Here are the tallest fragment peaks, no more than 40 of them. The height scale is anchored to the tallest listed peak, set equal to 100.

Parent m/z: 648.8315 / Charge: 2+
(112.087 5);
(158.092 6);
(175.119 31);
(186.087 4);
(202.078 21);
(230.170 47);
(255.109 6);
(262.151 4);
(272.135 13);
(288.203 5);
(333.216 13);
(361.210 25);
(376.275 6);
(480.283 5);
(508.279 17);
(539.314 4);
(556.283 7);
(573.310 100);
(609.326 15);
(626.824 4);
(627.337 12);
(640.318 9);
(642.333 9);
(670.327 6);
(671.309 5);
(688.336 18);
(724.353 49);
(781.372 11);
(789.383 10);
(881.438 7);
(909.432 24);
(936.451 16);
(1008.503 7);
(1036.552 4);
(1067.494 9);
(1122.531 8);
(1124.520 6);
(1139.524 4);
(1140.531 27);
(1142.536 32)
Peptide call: [TMT6plex]-MFTN[Deamidated]GQVNR
Assignment confidence: very high, 99%
Runners-up: nothing close
Modified residues: a TMT 6/10/11-plex tag on the N-terminus and deamidation on N4
Elemental formula: C52[13C]4H90N15[15N]O17S
Precursor mass error: -0.8 ppm
Share of listed intensity explained: 72%
Residues the ladder does not order: none
Ion assignments: 175.119 y1+, 573.310 y5+, 688.336 y6+, 789.383 y7+, 936.451 y8+, 361.210 b1+, 508.279 b2+, 609.326 b3+, 724.353 b4+, 781.372 b5+, 909.432 b6+, 1008.503 b7+, 158.092 y1-NH3+, 272.135 y2-NH3+, 556.283 y5-NH3+, 671.309 y6-NH3+, 333.216 a1+, 480.283 a2+, 881.438 a6+, 640.318 prec-NH3++, 186.087 GQ internal, 112.087 immonium R-NH3, 230.170 cleaved tag

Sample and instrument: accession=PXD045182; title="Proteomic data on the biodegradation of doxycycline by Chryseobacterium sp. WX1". This one is from Chryseobacterium sp. P567. Sample details: strain: WX1; material: cells; time: 24 h; medium: doxycycline degradation medium. Proteins were cut into peptides with trypsin. Acquired on Orbitrap Exploris 480 with HCD.